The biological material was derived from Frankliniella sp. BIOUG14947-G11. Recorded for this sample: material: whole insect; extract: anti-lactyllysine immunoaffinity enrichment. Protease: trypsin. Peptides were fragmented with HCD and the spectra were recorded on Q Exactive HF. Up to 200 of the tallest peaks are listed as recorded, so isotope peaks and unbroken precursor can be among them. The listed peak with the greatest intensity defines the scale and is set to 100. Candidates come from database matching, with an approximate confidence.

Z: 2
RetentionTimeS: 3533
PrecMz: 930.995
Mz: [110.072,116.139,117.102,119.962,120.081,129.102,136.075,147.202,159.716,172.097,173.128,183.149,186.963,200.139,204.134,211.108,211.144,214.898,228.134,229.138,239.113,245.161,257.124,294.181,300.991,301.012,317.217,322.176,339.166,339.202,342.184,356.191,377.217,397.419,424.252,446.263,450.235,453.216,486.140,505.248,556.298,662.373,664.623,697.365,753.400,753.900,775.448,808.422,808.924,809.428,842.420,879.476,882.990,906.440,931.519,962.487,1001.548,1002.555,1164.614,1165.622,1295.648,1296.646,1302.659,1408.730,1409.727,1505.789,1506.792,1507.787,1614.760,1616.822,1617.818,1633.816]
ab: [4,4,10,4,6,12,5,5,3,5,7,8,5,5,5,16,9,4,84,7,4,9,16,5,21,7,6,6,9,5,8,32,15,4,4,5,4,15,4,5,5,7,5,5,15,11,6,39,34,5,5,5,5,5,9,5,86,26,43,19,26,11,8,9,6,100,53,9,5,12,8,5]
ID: VQQPLMYP[Oxidation]ELK[Lactyl]ELGK 0.90
PTMs: oxidation on P8 and lactylation on K11
Cleavages seen: 9 of 14
Observed mass: 1859.975 Da
Fragment assignments:
129.102: y1-H2O
136.075: imm(Y)
183.149: PL-CO internal
200.139: a2
204.134: y2
211.108: b2-NH3
211.144: PL internal
228.134: b2
229.138: b2 13C
257.124: QQ internal
317.217: y3
339.166: b3-NH3
339.202: QPL internal
342.184: PLM internal
356.191: b3
446.263: y4
505.248: PLMY internal
556.298: P[Oxidation]ELK[Lactyl] internal
697.365: b6
753.400: y12++
753.900: y12++ 13C
808.422: y13-H2O++
808.924: y13-H2O++ 13C
809.428: y13-H2O++ 13C2
842.420: b7-H2O
1001.548: y8
1002.555: y8 13C
1164.614: y9
1165.622: y9 13C
1295.648: y10
1296.646: y10 13C
1408.730: y11
1409.727: y11 13C
1505.789: y12
1506.792: y12 13C
1507.787: y12 13C2
1616.822: y13-NH3
1617.818: y13-NH3 13C